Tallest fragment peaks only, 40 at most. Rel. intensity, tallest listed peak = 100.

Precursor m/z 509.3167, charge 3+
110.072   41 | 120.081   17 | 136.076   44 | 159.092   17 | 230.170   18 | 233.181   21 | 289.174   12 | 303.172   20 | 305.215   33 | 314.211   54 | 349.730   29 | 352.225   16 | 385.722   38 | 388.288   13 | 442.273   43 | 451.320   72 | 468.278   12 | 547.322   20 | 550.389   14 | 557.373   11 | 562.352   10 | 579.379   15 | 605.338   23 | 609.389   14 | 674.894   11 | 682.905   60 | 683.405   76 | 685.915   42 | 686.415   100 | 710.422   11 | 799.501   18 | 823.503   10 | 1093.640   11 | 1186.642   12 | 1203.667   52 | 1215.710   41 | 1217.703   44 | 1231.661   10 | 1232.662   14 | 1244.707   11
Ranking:
1. (+304.21)-RLELMQK(+304.21) (70%)
2. (+304.21)-IERLMQK(+304.21) (25%)
More than one sequence is compatible with the scan.
Measured neutral mass: 1524.928 Da
Fragment matches for the first candidate: 686.415 (b3-NH3) | 451.320 (y1) | 305.215 (whole tag) | 799.501 (b4-NH3) | 352.225 (b3^2) | 579.379 (y2) | 557.373 (b2-NH3) | 710.422 (y3) | 823.503 (y4) | 562.352 (y2-NH3)

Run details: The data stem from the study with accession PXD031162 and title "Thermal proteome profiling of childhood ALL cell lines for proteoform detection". Taxonomy: Homo sapiens. The sample: material: cells; health: childhood B cell precursor acute lymphoblastic leukemia; extract: soluble protein after heat treatment; fraction: 56. For digestion, trypsin was used. Peptides were fragmented with HCD and the spectra were recorded on Q Exactive HF.